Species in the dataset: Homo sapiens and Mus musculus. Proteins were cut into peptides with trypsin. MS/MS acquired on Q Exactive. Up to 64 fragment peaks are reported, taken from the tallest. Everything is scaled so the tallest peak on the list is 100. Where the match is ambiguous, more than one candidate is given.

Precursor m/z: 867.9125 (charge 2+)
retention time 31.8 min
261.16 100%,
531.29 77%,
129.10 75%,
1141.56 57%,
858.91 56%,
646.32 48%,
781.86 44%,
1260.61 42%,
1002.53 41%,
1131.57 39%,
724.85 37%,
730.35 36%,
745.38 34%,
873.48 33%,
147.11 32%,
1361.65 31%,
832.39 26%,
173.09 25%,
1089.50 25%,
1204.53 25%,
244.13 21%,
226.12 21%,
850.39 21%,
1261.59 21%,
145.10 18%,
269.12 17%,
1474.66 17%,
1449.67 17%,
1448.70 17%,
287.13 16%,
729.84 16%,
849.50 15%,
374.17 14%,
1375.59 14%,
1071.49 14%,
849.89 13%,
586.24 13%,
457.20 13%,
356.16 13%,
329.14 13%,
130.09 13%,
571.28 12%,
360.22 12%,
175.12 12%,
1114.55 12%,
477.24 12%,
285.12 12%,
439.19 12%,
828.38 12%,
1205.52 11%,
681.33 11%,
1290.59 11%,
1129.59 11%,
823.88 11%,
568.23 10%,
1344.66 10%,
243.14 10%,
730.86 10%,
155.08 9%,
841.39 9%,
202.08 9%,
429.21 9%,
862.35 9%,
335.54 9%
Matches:
  ATNSTEEEKVDGNVNK - 99%
Molecular formula: C69H115N21O31 | Intensity explained: 73% | Bond coverage: 14 of 15 | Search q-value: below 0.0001 | Species: Homo sapiens | Neutral mass: 1733.810 Da
Ions assigned:
261.16 100% [y2],
531.29 77% [y5],
129.10 75% [y1-H2O],
1141.56 57% [n/a],
858.91 56% [precursor-H2O^2+],
646.32 48% [y6],
781.86 44% [y14^2+],
1260.61 42% [y11],
1002.53 41% [y9],
1131.57 39% [y10],
724.85 37% [y13^2+],
730.35 36% [n/a],
745.38 34% [y7],
873.48 33% [y8],
147.11 32% [y1],
1361.65 31% [y12],
832.39 26% [y15^2+],
173.09 25% [b2],
1089.50 25% [b10],
1204.53 25% [b11],
244.13 21% [y2-NH3],
226.12 21% [n/a],
850.39 21% [n/a],
1261.59 21% [n/a],
145.10 18% [a2],
269.12 17% [b3-H2O],
1474.66 17% [b14],
1449.67 17% [n/a],
1448.70 17% [y13],
287.13 16% [b3],
729.84 16% [n/a],
849.50 15% [n/a],
374.17 14% [b4],
1375.59 14% [b13],
1071.49 14% [b10-H2O],
849.89 13% [n/a],
586.24 13% [b6-H2O],
457.20 13% [b5-H2O],
356.16 13% [b4-H2O],
329.14 13% [n/a],
130.09 13% [y1-NH3],
571.28 12% [n/a],
360.22 12% [y3],
175.12 12% [n/a],
1114.55 12% [y10-NH3],
477.24 12% [n/a],
285.12 12% [n/a],
439.19 12% [n/a],
828.38 12% [n/a],
1205.52 11% [n/a],
681.33 11% [y12^2+],
1290.59 11% [n/a],
1129.59 11% [n/a],
823.88 11% [y15-NH3^2+],
568.23 10% [n/a],
1344.66 10% [n/a],
243.14 10% [y2-H2O],
730.86 10% [n/a],
155.08 9% [b2-H2O],
841.39 9% [n/a],
202.08 9% [int. NS],
429.21 9% [n/a],
862.35 9% [b8],
335.54 9% [n/a]